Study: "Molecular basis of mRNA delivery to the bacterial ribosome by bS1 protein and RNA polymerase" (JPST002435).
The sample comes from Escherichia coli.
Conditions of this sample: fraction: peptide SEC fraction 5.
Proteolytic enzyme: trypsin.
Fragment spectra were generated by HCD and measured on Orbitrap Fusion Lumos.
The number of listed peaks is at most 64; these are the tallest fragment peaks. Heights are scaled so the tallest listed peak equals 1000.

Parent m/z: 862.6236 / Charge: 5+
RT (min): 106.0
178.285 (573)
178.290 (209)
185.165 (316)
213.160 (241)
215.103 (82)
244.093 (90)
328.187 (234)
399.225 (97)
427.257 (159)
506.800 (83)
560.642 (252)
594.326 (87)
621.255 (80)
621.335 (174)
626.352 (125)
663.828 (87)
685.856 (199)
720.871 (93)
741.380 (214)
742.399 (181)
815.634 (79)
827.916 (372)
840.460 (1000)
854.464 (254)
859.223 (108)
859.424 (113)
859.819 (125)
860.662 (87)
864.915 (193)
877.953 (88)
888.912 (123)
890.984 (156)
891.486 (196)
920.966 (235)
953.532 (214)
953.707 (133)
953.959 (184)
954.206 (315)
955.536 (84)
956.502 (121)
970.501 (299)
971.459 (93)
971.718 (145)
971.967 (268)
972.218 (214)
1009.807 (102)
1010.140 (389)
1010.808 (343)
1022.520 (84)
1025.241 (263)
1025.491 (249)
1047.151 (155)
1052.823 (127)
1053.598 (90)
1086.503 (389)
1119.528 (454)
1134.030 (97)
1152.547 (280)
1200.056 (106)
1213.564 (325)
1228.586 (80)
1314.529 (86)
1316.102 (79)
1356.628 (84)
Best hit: LVDVAQDLVVTEDDC[Carbamidomethyl]GTHEGIMMTPVIEGGDVKEPLRDR 99%
Elemental formula: C181H298N50O65S3 | Mass error: +2.4 ppm | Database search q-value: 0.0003 | Taxon: Escherichia coli | Order not shown by the fragments: L1-V2, A5-Q6, D14-I21, P25-V26, G29-D31, V32-R39
Ion assignments: 506.800 [y8²⁺], 621.335 [y11²⁺ +GGD], 685.856 [y12²⁺ +E], 742.399 [y13²⁺ +I], 840.460 [y15²⁺ +PV], 560.642 [y15³⁺], 890.984 [y16²⁺ +T], 594.326 [y16³⁺], 956.502 [y17²⁺ +M], 971.459 [y26³⁺], 1009.807 [y27³⁺ +D], 1052.823 [y28³⁺ +E], 1086.503 [y29³⁺ +T], 1119.528 [y30³⁺ +V], 1152.547 [y31³⁺ +V], 1228.586 [y33³⁺ +DL], 213.160 [b2 +LV], 328.187 [b3 +D], 427.257 [b4 +V], 626.352 [b6 +AQ], 741.380 [b7 +D], 854.464 [b8 +L], 953.532 [b9 +V], 1134.030 [b21²⁺], 185.165 [a2], 859.223 [precursor-NH3⁵⁺], 215.103 [int VD], 244.093 [int QD], 399.225 [int VIEG], 859.424 [precursor-NH3⁵⁺ M+1], 891.486 [y16²⁺ M+1]